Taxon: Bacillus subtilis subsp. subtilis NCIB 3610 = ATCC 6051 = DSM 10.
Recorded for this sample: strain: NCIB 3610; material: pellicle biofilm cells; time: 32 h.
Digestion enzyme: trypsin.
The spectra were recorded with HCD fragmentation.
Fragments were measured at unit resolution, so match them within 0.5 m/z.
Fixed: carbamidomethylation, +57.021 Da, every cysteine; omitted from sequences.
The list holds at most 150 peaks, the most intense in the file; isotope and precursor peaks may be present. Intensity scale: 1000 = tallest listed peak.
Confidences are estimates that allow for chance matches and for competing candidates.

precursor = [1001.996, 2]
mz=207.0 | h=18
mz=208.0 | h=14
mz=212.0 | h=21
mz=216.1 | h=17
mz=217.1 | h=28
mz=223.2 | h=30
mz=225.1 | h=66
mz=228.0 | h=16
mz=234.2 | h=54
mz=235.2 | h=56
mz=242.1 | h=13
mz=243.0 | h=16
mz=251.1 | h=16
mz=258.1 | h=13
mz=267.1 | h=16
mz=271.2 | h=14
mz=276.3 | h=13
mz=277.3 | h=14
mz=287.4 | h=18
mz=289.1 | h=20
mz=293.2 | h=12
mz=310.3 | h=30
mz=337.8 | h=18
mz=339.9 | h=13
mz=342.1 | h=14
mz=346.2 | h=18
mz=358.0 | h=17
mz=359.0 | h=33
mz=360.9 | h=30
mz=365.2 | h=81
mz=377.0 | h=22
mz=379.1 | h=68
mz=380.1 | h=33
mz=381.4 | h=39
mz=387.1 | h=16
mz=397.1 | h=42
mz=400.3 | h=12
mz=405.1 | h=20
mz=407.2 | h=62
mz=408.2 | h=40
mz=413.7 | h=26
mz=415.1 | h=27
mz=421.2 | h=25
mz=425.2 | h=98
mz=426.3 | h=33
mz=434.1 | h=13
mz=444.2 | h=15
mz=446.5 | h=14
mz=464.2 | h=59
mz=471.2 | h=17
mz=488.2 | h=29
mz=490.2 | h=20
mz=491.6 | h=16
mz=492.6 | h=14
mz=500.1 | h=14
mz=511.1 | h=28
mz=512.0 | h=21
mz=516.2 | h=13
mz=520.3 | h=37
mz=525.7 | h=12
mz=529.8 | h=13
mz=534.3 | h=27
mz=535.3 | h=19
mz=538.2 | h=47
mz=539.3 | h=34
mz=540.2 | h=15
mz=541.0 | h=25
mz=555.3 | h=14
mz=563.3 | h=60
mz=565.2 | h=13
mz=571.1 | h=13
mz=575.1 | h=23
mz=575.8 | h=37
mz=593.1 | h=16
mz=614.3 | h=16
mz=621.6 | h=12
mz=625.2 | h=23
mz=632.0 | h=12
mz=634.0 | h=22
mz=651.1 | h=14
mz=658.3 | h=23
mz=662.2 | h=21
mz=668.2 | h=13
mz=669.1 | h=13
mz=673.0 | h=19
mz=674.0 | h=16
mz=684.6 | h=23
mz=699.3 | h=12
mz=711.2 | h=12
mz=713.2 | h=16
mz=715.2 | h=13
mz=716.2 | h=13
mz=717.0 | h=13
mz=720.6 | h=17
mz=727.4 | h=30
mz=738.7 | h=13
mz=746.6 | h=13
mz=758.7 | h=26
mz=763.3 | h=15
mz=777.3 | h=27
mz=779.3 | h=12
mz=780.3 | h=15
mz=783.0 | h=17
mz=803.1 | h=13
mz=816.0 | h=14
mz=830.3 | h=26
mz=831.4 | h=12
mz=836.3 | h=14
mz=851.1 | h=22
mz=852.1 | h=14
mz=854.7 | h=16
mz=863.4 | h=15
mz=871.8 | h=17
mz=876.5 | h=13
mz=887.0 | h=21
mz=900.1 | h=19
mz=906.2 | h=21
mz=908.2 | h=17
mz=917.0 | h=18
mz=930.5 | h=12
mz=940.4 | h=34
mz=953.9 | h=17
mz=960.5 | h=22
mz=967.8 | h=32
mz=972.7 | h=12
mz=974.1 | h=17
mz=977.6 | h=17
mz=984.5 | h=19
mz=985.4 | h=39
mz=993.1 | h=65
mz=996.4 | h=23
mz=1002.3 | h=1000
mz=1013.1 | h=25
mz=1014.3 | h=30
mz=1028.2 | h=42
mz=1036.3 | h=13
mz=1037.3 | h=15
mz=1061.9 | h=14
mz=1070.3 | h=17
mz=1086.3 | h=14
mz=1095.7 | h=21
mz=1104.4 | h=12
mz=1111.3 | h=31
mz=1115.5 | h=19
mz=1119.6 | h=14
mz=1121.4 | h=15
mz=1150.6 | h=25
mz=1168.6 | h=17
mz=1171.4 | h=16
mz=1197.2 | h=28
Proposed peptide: KLYEQTGFQETDVVMSK
How sure: high
Molecular formula: C88H139N21O30S | Theoretical neutral mass: 2001.9717 Da | Share of listed intensity explained: 11% | Cleavages seen: 10 of 16 | From protein: Uncharacterized N-acetyltransferase YycN (yycN, O32293) | Protein positions: 138-154 | Protein's organism: Bacillus subtilis
Annotation:
225.1 → b2-NH3
234.2 → y2
242.1 → b2
365.2 → y3
464.2 → y4
516.2 → b4-H2O
534.3 → b4
563.3 → y5
662.2 → b5
763.3 → b6
779.3 → y7
993.1 → prec-H2O++
1095.7 → b9